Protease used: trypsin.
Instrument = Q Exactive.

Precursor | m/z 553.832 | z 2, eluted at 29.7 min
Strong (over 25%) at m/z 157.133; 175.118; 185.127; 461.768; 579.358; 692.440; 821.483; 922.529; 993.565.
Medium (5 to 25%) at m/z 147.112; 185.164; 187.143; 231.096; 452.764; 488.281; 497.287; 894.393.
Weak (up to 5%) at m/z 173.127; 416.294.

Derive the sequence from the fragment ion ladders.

Since the precursor at m/z 553.832 has charge 2+, its neutral mass is 1105.649 Da.

Reading from the C-terminal end, the y series starts at water plus a proton (19.018):
y1 175.118: +156.100 = R
y3 416.294: +241.176 = a gap that may be K + L/I (this step gives no order)
y4 579.358: +163.064 = Y
y5 692.440: +113.082 = L/I
y6 821.483: +129.043 = E
y7 922.529: +101.046 = T
y8 993.565: +71.036 = A
The whole peptide (MH+) lies 113.09 above the last y ion, matching L/I

These steps get as far as LATELY<241.176>R, leaving the gaps open. I and L are not distinguished.

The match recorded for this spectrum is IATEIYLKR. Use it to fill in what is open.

241.176: LK, 241.179 by calculation
Whole peptide: calculated 1105.650 Da, measured 1105.649.

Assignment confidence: 99%
Peak assignments:
157.133 a2
175.118 y1
185.127 b2
231.096 int. TE
416.294 y3
452.764 y7-H2O^2+
461.768 y7^2+
488.281 y8-H2O^2+
497.287 y8^2+
579.358 y4
692.440 y5
821.483 y6
922.529 y7
993.565 y8